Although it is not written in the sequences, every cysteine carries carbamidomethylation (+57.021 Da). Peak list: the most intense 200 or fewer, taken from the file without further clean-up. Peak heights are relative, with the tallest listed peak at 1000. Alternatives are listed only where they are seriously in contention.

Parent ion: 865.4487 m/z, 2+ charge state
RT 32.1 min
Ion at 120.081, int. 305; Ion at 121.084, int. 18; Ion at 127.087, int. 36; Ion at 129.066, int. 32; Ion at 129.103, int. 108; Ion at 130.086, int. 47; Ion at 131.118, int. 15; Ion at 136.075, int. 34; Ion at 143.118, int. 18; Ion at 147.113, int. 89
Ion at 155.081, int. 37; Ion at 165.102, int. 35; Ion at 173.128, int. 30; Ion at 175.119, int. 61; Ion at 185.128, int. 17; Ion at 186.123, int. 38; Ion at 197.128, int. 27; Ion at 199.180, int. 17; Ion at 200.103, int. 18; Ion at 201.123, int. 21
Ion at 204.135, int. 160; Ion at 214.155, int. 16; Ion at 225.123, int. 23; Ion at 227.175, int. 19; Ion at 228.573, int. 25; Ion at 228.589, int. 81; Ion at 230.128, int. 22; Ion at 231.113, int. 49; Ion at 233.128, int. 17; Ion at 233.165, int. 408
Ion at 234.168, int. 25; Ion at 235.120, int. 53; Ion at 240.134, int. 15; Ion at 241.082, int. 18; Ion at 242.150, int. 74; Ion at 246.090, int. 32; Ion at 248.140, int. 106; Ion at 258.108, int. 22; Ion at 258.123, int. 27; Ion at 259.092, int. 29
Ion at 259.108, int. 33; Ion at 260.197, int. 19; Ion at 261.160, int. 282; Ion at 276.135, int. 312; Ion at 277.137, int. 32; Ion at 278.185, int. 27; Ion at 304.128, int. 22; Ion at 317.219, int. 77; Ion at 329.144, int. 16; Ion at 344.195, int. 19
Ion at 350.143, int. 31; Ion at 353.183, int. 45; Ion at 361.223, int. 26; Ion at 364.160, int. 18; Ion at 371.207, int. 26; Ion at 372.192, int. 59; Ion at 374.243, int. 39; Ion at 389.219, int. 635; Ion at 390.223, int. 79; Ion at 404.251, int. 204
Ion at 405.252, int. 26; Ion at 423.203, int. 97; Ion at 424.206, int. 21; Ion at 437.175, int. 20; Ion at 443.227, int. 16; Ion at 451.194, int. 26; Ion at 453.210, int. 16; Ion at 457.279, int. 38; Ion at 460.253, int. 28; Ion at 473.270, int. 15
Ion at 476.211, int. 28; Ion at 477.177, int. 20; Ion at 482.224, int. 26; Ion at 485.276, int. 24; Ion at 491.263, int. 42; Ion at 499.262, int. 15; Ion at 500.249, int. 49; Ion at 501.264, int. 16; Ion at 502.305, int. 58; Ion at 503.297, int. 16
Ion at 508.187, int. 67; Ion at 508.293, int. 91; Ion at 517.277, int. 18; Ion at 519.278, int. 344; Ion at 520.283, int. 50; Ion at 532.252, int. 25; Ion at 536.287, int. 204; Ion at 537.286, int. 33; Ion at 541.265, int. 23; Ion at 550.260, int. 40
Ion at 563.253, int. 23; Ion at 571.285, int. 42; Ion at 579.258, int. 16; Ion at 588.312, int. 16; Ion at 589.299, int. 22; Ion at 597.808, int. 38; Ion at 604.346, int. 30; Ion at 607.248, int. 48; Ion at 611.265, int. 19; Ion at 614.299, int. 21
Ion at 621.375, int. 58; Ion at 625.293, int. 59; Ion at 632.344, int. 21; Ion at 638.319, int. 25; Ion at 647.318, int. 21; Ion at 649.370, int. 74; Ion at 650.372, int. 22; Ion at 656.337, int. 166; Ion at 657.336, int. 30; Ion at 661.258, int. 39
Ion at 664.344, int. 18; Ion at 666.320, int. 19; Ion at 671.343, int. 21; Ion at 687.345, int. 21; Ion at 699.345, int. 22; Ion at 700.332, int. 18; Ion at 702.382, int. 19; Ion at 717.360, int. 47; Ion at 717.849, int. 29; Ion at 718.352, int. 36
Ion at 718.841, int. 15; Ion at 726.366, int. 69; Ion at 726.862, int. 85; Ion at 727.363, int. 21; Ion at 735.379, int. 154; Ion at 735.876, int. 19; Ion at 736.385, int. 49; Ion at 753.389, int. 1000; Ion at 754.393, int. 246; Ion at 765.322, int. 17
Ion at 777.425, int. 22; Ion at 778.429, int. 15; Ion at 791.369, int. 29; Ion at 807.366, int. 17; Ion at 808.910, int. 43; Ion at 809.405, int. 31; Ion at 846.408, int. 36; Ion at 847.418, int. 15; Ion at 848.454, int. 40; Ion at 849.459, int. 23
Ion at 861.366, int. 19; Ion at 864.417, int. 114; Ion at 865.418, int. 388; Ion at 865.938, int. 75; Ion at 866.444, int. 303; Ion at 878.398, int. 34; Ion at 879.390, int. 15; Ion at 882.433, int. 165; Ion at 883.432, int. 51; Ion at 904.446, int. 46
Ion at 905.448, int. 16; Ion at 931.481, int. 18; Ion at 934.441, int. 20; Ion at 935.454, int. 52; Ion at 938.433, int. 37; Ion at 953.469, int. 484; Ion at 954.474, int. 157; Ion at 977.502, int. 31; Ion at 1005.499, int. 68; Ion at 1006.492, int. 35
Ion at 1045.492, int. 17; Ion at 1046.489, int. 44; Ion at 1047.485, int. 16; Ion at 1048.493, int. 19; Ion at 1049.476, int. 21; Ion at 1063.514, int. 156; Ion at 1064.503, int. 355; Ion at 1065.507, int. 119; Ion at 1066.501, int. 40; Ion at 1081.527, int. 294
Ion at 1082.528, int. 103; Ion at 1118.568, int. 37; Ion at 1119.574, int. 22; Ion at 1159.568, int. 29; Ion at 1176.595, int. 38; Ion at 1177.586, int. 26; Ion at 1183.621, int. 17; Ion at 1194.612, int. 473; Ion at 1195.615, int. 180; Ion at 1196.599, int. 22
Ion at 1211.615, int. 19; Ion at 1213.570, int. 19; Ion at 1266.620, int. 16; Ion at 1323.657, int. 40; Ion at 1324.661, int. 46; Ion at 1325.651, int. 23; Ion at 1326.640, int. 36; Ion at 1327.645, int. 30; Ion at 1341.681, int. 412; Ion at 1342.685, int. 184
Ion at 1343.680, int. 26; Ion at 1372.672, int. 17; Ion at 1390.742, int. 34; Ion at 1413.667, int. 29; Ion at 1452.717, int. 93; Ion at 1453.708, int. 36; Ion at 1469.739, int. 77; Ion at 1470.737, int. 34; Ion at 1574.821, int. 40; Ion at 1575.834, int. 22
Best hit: LFQFLQAEPHN(deam)SLGK (99%)
Error: -0.4 ppm
Share of listed intensity explained: 72%
Bonds covered: 14 of 14
From protein: Enhancer of mRNA-decapping protein 4 (EDC4, Q6P2E9)
Protein's organism: Homo sapiens
Residues the ladder does not order: none
Fragment ions:
* 120.081 = imm F
* 121.084 = imm F iso1
* 129.103 = y1-H2O
* 130.086 = y1-NH3
* 147.113 = y1
* 173.128 = int. SL-CO
* 186.123 = y2-H2O
* 200.103 = int. QA
* 201.123 = int. SL
* 204.135 = y2
* 214.155 = int. LQ-CO
* 233.165 = a2
* 234.168 = a2 iso1
* 235.120 = int. PH
* 242.150 = int. LQ
* 248.140 = int. FQ-CO
* 261.160 = b2
* 276.135 = int. FQ
* 277.137 = int. FQ iso1
* 317.219 = y3
* 329.144 = int. QAE
* 350.143 = int. PHN(deam)
* 361.223 = a3
* 364.160 = int. EPH
* 371.207 = b3-H2O
* 372.192 = b3-NH3
* 389.219 = b3
* 390.223 = b3 iso1
* 404.251 = y4
* 405.252 = y4 iso1
* 423.203 = int. FQF
* 424.206 = int. FQF iso1
* 437.175 = int. PHN(deam)S
* 453.210 = int. HN(deam)SL
* 460.253 = int. FLQA
* 501.264 = y5-H2O
* 508.293 = a4
* 517.277 = int. QFLQ
* 519.278 = y5
* 520.283 = y5 iso1
* 536.287 = b4
* 537.286 = b4 iso1
* 541.265 = y10^2
* 550.260 = int. PHN(deam)SL
* 589.299 = y11-NH3^2
* 597.808 = y11^2
* 621.375 = a5
* 632.344 = b5-NH3
* 649.370 = b5
* 650.372 = b5 iso1
* 656.337 = y6
* 657.336 = y6 iso1
* 671.343 = y12^2
* 726.366 = y13-H2O^2
* 726.862 = y13-NH3^2
* 727.363 = y13-NH3^2 iso1
* 735.379 = y13^2
* 735.876 = y13^2 iso1
* 753.389 = y7
* 754.393 = y7 iso1
* 777.425 = b6
* 778.429 = b6 iso1
* 808.910 = y14^2
* 809.405 = y14^2 iso1
* 882.433 = y8
* 883.432 = y8 iso1
* 935.454 = y9-H2O
* 953.469 = y9
* 954.474 = y9 iso1
* 977.502 = b8
* 1063.514 = y10-H2O
* 1064.503 = y10-NH3
* 1065.507 = y10-NH3 iso1
* 1081.527 = y10
* 1082.528 = y10 iso1
* 1176.595 = y11-H2O
* 1183.621 = a10
* 1194.612 = y11
* 1195.615 = y11 iso1
* 1211.615 = b10
* 1324.661 = y12-NH3
* 1326.640 = b11
* 1327.645 = b11 iso1
* 1341.681 = y12
* 1342.685 = y12 iso1
* 1343.680 = y12 iso2
* 1452.717 = y13-NH3
* 1453.708 = y13-NH3 iso1
* 1469.739 = y13
* 1470.737 = y13 iso1

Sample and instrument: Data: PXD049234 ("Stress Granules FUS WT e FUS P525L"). In terms of species, the sample is from Homo sapiens. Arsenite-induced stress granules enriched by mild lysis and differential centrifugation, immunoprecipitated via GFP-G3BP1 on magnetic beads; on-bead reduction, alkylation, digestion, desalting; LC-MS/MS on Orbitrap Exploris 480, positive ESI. The sample: material: stress granule immunoprecipitate; genotype: FUS P525L; treatment: anti-GFP pull-down (GFP-G3BP1); stress: sodium arsenite 0.5 mM. The protease used was trypsin. How were the spectra acquired? On Orbitrap Exploris 480, using HCD.